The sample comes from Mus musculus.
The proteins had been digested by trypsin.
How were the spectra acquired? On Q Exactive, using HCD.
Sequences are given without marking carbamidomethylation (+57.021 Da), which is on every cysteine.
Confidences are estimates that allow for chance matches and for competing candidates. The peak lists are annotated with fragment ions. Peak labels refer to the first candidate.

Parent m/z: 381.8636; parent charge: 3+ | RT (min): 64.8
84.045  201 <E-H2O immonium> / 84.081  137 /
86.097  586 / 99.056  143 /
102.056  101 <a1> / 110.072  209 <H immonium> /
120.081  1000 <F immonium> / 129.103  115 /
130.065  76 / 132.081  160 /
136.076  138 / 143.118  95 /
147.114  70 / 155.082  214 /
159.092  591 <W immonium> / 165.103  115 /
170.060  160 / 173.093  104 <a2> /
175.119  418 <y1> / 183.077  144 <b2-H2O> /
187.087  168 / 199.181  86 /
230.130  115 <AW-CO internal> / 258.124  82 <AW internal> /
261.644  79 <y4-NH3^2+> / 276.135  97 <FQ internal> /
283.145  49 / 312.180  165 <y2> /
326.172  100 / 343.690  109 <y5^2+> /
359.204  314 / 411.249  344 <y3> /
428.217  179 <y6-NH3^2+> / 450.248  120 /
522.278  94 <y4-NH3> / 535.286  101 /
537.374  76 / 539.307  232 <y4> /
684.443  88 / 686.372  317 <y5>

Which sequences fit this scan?
EAAWFQVHR [0.99]

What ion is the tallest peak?
m/z 120.081 is labelled F immonium, which refers to the immonium ion of phenylalanine.

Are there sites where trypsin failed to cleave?
None were missed.